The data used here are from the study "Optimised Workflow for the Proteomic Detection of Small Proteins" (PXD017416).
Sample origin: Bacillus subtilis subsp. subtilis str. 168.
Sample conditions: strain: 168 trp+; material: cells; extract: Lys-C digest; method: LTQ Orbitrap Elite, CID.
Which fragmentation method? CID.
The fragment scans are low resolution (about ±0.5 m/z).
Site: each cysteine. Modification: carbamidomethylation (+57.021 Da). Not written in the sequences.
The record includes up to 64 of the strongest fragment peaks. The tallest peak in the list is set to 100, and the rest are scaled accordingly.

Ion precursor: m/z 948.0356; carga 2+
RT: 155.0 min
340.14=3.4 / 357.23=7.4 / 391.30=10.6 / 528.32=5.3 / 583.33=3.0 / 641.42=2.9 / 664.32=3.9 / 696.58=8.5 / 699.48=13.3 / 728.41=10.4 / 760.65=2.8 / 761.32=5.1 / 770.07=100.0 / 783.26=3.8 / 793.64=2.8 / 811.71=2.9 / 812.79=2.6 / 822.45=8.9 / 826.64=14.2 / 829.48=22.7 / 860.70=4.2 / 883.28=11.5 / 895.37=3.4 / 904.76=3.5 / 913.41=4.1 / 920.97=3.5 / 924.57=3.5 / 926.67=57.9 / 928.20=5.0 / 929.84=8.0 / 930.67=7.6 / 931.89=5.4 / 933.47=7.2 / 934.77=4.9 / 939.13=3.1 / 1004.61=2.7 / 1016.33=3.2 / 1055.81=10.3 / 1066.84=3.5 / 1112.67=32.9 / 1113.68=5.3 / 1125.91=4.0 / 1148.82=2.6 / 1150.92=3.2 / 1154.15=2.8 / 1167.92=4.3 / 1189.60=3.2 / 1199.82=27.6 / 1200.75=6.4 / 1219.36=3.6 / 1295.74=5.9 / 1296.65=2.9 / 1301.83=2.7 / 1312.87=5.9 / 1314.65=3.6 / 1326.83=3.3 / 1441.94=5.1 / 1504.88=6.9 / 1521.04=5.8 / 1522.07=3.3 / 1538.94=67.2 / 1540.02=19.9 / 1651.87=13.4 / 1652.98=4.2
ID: [Carbamyl]-SLLPELSGLITSLHFPK
Assignment confidence: fairly confident
Next best: -
Chemical formula: C88H143N21O25
Theoretical neutral mass: 1894.0564 Da
Mass error: +0.1 ppm
Protein match: Glycine--tRNA ligase beta subunit (glyS, P54381)
Position in protein: 129-145
Species: Bacillus subtilis
Measured neutral mass: 1894.057 Da
Residues whose order the peaks leave open: F15-K17
Fragment assignments: {"b3": 357.23, "y3": 391.30, "y4": 528.32, "b5": 583.33, "y5": 641.42, "b6": 696.58, "y6": 728.41, "y14(2+)": 770.07, "b8-H2O": 822.45, "y15(2+) or b15(2+)": 826.64, "y7": 829.48, "y16(2+)": 883.28, "y8-H2O": 924.57, "parent-H2O(2+)": 939.13, "y9": 1055.81, "y10": 1112.67, "y10 M+1": 1113.68, "y11": 1199.82, "y11 M+1": 1200.75, "y12-NH3": 1295.74, "y12-NH3 M+1": 1296.65, "y12": 1312.87, "y13": 1441.94, "b14": 1504.88, "y14": 1538.94, "y14 M+1": 1540.02, "b15 or y15": 1651.87}